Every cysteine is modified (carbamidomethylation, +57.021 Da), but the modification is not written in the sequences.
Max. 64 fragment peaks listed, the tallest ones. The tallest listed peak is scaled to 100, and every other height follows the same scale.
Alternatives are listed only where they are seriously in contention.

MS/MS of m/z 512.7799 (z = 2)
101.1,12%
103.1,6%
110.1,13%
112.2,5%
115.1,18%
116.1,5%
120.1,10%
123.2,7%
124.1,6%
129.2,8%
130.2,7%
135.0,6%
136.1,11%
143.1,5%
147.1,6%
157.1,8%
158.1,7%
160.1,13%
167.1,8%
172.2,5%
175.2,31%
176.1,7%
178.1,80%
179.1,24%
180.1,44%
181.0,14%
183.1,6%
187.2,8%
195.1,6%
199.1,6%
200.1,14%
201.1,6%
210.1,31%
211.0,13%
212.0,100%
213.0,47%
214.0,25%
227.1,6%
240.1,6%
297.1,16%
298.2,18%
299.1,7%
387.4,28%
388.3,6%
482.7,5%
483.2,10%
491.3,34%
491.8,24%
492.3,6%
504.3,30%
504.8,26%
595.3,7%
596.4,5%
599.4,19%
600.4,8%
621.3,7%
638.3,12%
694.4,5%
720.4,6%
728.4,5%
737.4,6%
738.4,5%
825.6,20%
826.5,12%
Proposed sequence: [Carbamyl]-RPEPDVLR
Posterior probability: 80%
Close rivals: none
Assigned peaks:
157.1: y1-H2O
172.2: a1
175.2: y1
200.1: b1
297.1: b2
387.4: y3
388.3: y3 M+1
599.4: y5
600.4: y5 M+1
621.3: b5-NH3
638.3: b5
720.4: b6-NH3
728.4: y6
737.4: b6
825.6: y7
826.5: y7 M+1

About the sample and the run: For digestion, trypsin was used. Peptides were fragmented with HCD. Low-resolution MS/MS; allow 0.5 m/z on fragment masses.